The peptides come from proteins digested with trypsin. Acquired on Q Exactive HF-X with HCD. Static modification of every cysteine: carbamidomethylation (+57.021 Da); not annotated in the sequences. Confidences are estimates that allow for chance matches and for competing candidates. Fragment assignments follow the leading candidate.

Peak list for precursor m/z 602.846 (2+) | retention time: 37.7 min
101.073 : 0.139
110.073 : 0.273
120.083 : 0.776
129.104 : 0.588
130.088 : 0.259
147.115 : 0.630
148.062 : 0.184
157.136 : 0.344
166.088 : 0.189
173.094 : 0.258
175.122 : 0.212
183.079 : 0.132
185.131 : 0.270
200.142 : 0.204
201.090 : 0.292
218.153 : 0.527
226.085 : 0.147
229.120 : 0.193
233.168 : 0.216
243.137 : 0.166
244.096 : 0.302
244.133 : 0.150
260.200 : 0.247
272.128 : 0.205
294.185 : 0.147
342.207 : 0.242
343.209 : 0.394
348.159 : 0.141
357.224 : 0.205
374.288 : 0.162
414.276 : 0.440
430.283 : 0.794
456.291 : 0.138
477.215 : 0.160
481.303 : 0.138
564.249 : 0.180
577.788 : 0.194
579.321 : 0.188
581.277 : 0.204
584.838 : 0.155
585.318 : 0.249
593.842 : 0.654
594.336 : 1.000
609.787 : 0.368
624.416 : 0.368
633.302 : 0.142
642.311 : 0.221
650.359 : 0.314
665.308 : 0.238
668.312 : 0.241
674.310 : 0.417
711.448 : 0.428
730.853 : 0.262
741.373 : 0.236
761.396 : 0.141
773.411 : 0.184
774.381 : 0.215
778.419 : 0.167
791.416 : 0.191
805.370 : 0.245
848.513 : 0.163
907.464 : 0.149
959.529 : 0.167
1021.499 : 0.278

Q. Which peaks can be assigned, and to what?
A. 101.073 a(1), 110.073 H immonium, 129.104 y(1)-H2O, 130.088 y(1)-NH3, 147.115 y(1), 200.142 y(2)-H2O, 218.153 y(2), 226.085 b(2)-H2O, 244.096 b(2), 414.276 y(4), 477.215 b(4)-NH3, 481.303 y(9)²⁺, 564.249 b(5)-NH3, 581.277 b(5), 593.842 prec-H2O²⁺, 594.336 prec-NH3²⁺, 624.416 y(6), 711.448 y(7), 773.411 b(7)-H2O, 774.381 b(7)-NH3, 791.416 b(7), 848.513 y(8)

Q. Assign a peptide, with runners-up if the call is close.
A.
1) QDLHSPLPVAK - 99%
Probably mixed in: LANEQAGEVFK [z=2] - 185.131 b(2), 294.185 y(2), 579.321 y(5), 650.359 y(6), 778.419 y(7), 907.464 y(8)